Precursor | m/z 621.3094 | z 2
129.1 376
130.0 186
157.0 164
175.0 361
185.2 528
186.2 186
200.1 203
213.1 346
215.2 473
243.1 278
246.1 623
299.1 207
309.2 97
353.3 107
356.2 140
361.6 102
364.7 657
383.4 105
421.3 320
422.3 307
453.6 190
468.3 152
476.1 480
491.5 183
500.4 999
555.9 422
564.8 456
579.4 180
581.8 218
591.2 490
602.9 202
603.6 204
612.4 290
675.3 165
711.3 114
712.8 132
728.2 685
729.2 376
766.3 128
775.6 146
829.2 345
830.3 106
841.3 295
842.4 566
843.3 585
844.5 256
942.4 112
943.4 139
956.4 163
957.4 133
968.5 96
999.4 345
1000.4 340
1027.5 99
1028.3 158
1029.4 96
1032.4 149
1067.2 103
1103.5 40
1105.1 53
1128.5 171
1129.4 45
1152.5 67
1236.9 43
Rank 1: LEGTLHDTEAR
Confidence in the match: 99%
Close rivals: none found
Modified residues: none
Precursor mass error: -0.4 ppm
Explained intensity: 47%
Bond coverage: 9 of 10
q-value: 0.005
Observed mass: 1240.604 Da
Cleavage: one end was not made by the enzyme
Fragment matches: 500.4 (y9++); 728.2 (y6); 364.7 (y6++); 246.1 (y2); 591.2 (y5); 476.1 (y4); 215.2 (a2); 564.8 (y10++); 729.2 (y6 iso1); 175.0 (y1); 999.4 (y9); 421.3 (y7++); 841.3 (y7); 612.4 (precursor-H2O++); 243.1 (b2); 1128.5 (y10); 157.0 (y1-H2O); 766.3 (b7); 942.4 (y8); 1129.4 (y10 iso1)

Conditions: Species of origin: Xenopus laevis. Proteins were proteolysed with trypsin. Instrument = Orbitrap Fusion; fragmentation = HCD. Low-resolution MS/MS; allow 0.5 m/z on fragment masses.